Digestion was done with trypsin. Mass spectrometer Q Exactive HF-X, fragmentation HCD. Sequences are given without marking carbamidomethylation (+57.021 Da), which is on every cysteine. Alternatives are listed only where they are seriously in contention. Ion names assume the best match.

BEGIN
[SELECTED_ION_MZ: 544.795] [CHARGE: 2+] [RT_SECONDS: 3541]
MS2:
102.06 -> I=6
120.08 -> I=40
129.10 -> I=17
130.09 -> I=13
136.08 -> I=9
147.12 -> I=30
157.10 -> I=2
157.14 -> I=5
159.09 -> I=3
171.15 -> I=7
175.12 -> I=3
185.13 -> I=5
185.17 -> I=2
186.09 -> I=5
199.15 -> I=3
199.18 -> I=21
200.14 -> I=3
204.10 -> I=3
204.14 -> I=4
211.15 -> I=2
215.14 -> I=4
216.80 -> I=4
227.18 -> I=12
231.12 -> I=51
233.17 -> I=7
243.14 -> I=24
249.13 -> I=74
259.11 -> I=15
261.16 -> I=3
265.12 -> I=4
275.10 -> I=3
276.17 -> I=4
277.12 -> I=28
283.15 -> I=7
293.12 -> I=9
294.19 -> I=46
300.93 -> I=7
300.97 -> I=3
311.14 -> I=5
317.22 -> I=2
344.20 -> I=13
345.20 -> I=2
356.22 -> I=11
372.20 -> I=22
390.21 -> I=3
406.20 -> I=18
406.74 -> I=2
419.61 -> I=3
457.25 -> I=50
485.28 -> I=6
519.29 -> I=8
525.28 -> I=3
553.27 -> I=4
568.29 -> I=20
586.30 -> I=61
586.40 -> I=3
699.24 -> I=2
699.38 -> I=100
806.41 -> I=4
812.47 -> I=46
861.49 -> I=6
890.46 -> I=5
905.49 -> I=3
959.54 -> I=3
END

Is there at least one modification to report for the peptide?
No.

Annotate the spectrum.
699.38 -> y5+, 249.13 -> a2+, 586.30 -> y4+, 457.25 -> y3+, 294.19 -> y2+, 812.47 -> y6+, 120.08 -> imm(F), 147.12 -> y1+, 277.12 -> b2+, 243.14 -> int. LE, 372.20 -> b3-H2O+, 199.18 -> int. IL-CO, 568.29 -> y4-H2O+, 406.20 -> int. LEY, 129.10 -> y1-H2O+, 259.11 -> b2-H2O+, 130.09 -> y1-NH3+, 227.18 -> int. IL, 356.22 -> int. ILE, 293.12 -> int. EY, 136.08 -> imm(Y), 519.29 -> int. ILEY, 283.15 -> int. YF-CO, 233.17 -> int. FI-CO, 485.28 -> b4-H2O+, 102.06 -> a1+, 311.14 -> int. YF, 276.17 -> y2-H2O+, 553.27 -> int. LEYF, 265.12 -> int. EY-CO, 215.14 -> int. LE-CO, 959.54 -> y7+, 390.21 -> b3+, 261.16 -> int. FI, 406.74 -> y6++

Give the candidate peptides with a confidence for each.
1. EFILEYFK [0.99]

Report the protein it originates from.
Transcriptional regulator ZurR (zur, A0A1D2K7K0, Brochothrix thermosphacta), residues 24 to 31.

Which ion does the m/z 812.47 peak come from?
The signal at m/z 812.47 is annotated y6+: the last 6 residues (ILEYFK), charge 1+.